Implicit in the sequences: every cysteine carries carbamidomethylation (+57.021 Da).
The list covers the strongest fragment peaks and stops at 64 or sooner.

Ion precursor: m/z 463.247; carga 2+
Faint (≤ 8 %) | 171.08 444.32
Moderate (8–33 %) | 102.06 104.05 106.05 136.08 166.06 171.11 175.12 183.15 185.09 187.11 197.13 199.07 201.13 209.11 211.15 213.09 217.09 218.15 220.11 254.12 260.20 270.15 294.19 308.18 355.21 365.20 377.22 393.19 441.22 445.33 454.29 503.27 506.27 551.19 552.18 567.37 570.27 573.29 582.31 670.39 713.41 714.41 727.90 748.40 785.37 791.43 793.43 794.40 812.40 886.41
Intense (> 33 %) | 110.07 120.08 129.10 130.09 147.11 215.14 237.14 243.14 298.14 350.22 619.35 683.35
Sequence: LEIEM(+15.99)FK
Estimated probability: 0.99
Lower-ranked matches: -
Theoretical neutral mass: 924.4627 Da
Explained intensity: 41%
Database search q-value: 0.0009
Protein's organism: Brochothrix thermosphacta
Observed mass: 924.479 Da
Labelled peaks:
| m/z | ion |
|---|---|
| 102.06 | imm E |
| 104.05 | imm M |
| 120.08 | imm F |
| 129.10 | y1-H2O |
| 130.09 | y1-NH3 |
| 147.11 | y1 |
| 215.14 | a2 |
| 243.14 | b2 |
| 294.19 | y2 |
| 377.22 | y3-CH4SO |
| 441.22 | y3 |
| 506.27 | y4-CH4SO |
| 570.27 | y4 |
| 619.35 | y5-CH4SO |
| 683.35 | y5 |
| 748.40 | y6-CH4SO |
| 812.40 | y6 |

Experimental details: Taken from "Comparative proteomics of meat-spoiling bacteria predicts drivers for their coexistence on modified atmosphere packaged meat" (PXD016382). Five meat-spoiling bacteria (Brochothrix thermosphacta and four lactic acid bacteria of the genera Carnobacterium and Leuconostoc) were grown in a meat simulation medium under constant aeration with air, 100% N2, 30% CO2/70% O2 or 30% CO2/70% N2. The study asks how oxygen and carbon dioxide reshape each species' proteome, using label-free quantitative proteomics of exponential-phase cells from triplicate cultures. The sample: material: bacterial cells; medium: meat simulation medium; time: exponential growth phase. Proteolysis was carried out with trypsin. MS instrument: Q Exactive HF-X | fragmentation: HCD.